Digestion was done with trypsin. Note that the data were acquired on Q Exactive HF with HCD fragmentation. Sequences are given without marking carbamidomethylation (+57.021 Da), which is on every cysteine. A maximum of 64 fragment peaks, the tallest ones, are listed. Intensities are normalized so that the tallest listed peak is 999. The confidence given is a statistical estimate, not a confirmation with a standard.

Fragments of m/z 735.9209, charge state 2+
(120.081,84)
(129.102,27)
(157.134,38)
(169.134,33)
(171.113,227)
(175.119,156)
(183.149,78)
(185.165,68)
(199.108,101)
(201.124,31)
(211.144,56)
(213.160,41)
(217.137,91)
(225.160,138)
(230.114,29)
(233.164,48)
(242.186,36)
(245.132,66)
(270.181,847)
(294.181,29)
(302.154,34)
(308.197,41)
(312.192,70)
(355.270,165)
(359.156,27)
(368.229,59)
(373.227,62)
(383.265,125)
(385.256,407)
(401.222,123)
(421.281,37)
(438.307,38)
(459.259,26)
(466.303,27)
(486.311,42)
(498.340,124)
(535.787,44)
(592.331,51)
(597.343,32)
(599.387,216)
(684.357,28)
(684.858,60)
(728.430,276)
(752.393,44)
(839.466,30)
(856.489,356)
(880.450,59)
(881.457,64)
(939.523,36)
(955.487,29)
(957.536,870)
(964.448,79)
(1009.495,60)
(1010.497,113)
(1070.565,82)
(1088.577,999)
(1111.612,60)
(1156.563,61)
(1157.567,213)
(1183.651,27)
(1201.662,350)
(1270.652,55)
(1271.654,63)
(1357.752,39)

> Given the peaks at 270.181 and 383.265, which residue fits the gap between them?
Spacing 113.084 -> leucine or isoleucine (L/I), residue mass 113.084.

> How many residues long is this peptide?
The peptide is 13 residues long.

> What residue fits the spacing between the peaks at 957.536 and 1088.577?
Taking the difference yields 131.041, in agreement with methionine (M), residue mass 131.040.

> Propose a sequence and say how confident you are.
LGVIMTQETLPIR [confident, 99%]

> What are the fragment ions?
175.12: y1 | 385.26: y3 | 498.34: y4 | 599.39: y5 | 728.43: y6 | 856.49: y7 | 957.54: y8 | 1088.58: y9 | 1201.66: y10 | 1357.75: y12 | 171.11: b2 | 270.18: b3 | 383.27: b4 | 368.23: y3-NH3 | 839.47: y7-NH3 | 939.52: y8-H2O | 1070.57: y9-H2O | 535.79: y9-H2O^2 | 592.33: y10-H2O^2 | 597.34: b6-H2O | 955.49: b9-H2O | 242.19: a3 | 355.27: a4 | 183.15: internal-LP-CO | 185.17: internal-VI-CO | 211.14: internal-LP | 213.16: internal-VI | 217.14: internal-IM-CO | 230.11: internal-TQ | 245.13: internal-IM | 359.16: internal-TQE | 401.22: internal-GVIM
Likely co-fragmented peptide: TPIFEQTSLFER, 2+, precursor 734.38. Ions: 199.11: b2 | 312.19: b3 | 459.26: b4 | 752.39: y6 | 880.45: y7 | 1009.50: y8 | 1156.56: y9